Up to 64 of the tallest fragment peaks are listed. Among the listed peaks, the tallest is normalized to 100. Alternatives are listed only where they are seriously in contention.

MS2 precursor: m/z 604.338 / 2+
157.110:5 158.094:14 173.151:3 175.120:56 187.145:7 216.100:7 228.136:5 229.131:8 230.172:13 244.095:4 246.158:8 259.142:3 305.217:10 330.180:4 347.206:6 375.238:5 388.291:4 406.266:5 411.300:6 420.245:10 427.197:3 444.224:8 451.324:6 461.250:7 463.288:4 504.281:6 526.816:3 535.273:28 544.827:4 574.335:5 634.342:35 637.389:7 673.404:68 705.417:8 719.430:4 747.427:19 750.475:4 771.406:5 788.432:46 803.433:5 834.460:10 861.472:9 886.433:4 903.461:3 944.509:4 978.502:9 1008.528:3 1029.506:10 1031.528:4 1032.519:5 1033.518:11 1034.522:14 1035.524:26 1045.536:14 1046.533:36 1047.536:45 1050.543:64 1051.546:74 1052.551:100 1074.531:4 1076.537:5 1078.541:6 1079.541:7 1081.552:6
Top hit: (tmtpro)-DDVLNTAR
Est. probability: 0.99
Modified residues: a TMTpro tag on the N-terminus | Theoretical neutral mass: 1206.6529 Da | Backbone bonds with an ion: 7 of 7 | Protein: Trimethyllysine dioxygenase, mitochondrial (Tmlhe, Q91ZE0) | Neutral mass: 1206.661 Da | Order not shown by the fragments: none
Peak identities:
- y(1)-H2O, 157.110
- y(1)-NH3, 158.094
- y(1), 175.120
- y(2)-NH3, 229.131
- y(2), 246.158
- cleaved tag, 305.217
- y(3)-NH3, 330.180
- y(3), 347.206
- b(1), 420.245
- y(4)-NH3, 444.224
- y(4), 461.250
- b(2), 535.273
- y(5), 574.335
- b(3), 634.342
- y(6), 673.404
- a(4), 719.430
- b(4), 747.427
- y(7)-NH3, 771.406
- y(7), 788.432
- b(5), 861.472
- b(6)-H2O, 944.509
Likely co-fragmented peptide: (tmtpro)-TLGEEVTR/2 at m/z 604.85, with y(3) 375.238, y(4) 504.281, b(4) 705.417, y(7) 803.433, b(5) 834.460

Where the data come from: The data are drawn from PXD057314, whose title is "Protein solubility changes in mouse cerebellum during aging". Species sampled: Mus musculus. Sample conditions: run type: fraction series; material: cerebellum; fraction: 42. Proteolytic enzyme: trypsin. Note that the data were acquired on Orbitrap Exploris 480 with HCD fragmentation.